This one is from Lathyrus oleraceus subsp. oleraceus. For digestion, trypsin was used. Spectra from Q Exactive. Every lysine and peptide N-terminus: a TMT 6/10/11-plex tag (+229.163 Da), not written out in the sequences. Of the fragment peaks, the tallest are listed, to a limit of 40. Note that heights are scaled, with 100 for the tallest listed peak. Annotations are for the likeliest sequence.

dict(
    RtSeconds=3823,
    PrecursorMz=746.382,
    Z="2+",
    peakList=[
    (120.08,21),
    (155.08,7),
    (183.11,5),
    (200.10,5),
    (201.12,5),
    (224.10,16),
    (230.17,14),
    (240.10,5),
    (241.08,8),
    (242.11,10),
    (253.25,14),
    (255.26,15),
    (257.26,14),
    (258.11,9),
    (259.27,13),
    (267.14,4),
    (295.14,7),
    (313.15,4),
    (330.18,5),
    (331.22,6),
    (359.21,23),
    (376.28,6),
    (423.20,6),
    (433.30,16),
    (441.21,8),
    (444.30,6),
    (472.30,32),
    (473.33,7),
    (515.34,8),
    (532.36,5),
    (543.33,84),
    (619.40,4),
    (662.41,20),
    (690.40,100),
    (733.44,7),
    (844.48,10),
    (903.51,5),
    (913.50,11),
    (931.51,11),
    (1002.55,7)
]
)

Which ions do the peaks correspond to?
imm F = 120.08, int. PG = 155.08, int. AQ = 200.10, int. PGS-H2O = 224.10, intact tag = 230.17, int. QE-H2O = 240.10, int. PGS = 242.11, int. QE = 258.11, int. PGSA = 313.15, a1 = 331.22, b1 = 359.21, int. PGSAQ = 441.21, a2 = 444.30, b2 = 472.30, a3 = 515.34, b3 = 543.33, a4 = 662.41, b4 = 690.40, b6 = 844.48, a7 = 903.51, b7-H2O = 913.50, b7 = 931.51, b8 = 1002.55

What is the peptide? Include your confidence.
ELAFPGSAQEVD [99%]

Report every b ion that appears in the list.
b1, b2, b3, b4, b6, b7 and b8.